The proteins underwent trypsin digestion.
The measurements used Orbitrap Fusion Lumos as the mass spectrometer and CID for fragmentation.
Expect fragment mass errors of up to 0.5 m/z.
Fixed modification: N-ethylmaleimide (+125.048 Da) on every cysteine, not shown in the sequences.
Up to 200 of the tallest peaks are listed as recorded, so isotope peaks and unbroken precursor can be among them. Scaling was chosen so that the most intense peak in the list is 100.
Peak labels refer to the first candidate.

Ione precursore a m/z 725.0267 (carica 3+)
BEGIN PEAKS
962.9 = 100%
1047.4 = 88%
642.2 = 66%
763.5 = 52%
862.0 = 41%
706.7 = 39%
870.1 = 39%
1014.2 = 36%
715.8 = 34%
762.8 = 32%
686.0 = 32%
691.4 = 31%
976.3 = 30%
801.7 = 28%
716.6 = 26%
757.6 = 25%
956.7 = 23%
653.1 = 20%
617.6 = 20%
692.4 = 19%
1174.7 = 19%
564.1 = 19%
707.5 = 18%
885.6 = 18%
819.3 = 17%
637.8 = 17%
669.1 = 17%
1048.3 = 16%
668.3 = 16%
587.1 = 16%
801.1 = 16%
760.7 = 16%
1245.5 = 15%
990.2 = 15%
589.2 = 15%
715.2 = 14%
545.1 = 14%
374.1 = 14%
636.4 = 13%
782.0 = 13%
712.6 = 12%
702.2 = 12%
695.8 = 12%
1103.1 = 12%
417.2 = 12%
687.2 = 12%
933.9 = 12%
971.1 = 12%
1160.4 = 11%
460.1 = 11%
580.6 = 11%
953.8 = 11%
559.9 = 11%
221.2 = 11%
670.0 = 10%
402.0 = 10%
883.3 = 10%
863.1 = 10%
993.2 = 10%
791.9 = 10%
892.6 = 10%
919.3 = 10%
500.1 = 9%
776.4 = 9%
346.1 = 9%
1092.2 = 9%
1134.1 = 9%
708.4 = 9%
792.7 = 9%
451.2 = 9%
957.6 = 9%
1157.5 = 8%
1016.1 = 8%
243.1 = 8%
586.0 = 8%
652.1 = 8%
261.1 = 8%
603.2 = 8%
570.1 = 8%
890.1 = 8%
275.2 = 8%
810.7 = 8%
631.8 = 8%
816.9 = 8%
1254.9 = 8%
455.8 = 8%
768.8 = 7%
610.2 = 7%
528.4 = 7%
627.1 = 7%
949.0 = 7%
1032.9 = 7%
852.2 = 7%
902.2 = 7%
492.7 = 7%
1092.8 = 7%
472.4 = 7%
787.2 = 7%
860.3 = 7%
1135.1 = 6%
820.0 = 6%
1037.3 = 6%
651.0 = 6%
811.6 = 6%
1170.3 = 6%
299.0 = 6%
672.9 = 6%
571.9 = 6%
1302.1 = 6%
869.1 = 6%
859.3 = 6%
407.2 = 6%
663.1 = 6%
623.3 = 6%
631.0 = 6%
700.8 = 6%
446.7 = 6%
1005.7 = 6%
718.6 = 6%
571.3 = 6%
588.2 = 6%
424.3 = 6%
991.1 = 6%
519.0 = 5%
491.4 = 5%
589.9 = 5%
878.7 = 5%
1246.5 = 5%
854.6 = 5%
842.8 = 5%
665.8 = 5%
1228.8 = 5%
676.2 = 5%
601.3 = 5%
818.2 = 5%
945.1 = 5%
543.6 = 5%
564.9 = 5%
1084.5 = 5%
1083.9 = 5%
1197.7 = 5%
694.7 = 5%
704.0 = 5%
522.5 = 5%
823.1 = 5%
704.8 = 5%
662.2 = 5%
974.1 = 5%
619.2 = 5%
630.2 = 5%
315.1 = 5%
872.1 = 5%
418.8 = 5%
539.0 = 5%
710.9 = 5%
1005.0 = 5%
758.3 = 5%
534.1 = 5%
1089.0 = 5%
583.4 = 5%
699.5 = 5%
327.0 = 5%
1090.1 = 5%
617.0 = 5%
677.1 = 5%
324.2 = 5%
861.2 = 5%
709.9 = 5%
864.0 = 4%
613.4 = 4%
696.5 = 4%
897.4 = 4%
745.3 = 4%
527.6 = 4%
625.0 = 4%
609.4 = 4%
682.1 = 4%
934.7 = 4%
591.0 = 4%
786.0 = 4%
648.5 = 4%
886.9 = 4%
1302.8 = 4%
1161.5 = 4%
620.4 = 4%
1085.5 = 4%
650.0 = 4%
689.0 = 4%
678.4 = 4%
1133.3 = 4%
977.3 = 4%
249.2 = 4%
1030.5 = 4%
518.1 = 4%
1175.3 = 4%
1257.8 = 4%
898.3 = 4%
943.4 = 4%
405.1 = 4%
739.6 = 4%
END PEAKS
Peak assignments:
y2 +NK	261.1
y7	919.3
y8 +G	976.3
y14++	801.7
y15++ +H	870.1
y17++ +GE	962.9
y18+++ +F	691.4
b2 +TF	249.2
b10	1084.5
b11 +L	1197.7
b18++	1014.2
y2-H2O	243.1
b4-H2O	417.2
a2	221.2
y8 M+1	977.3
b10 M+1	1085.5
Assignment: TFGEHSVNVLLGHETYQNK
P(correct): 0.99
Monoisotopic mass: 2172.0600 Da; Mass error: -0.8 ppm; Backbone bonds with an ion: 9 of 18; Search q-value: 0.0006; Neutral mass: 2172.058 Da